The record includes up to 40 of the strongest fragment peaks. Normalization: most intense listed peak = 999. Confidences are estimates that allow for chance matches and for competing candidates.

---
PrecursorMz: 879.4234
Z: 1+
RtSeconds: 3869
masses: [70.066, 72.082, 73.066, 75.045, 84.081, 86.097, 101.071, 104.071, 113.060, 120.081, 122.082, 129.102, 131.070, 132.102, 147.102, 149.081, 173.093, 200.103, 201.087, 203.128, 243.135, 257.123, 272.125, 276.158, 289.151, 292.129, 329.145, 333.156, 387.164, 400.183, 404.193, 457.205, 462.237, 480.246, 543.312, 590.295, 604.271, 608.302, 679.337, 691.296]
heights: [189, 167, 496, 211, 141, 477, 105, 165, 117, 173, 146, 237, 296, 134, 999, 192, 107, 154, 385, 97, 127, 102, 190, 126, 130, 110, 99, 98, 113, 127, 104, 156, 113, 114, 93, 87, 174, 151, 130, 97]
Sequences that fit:
  AEAQGFSGL 0.99
Theoretical neutral mass: 878.4134 Da
Precursor error: +3.1 ppm
Intensity explained: 45%
Bond coverage: 7 of 8
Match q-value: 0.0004
Protein: Vacuolar protein sorting-associated protein 18 homolog (VPS18, Q9P253)
Organism: Homo sapiens
Measured neutral mass: 878.416 Da
Assignments:
86.097 → imm(L/I)
101.071 → imm(Q)
120.081 → imm(F)
132.102 → y1
173.093 → a2
201.087 → b2
257.123 → internal AQG
272.125 → b3
276.158 → y3
292.129 → internal GFS
329.145 → internal EAQ
333.156 → internal QGF
400.183 → b4
404.193 → internal AQGF
457.205 → b5
462.237 → y5-H2O
480.246 → y5
590.295 → y6-H2O
604.271 → b6
608.302 → y6
679.337 → y7
691.296 → b7

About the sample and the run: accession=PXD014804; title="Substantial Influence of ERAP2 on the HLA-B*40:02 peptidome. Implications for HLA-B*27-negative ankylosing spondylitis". Taxon: Homo sapiens. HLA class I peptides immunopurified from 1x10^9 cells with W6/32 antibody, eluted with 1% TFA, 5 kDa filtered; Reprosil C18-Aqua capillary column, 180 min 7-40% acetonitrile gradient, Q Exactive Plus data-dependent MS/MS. Protease digestion: not performed. Fragment ions were generated by HCD.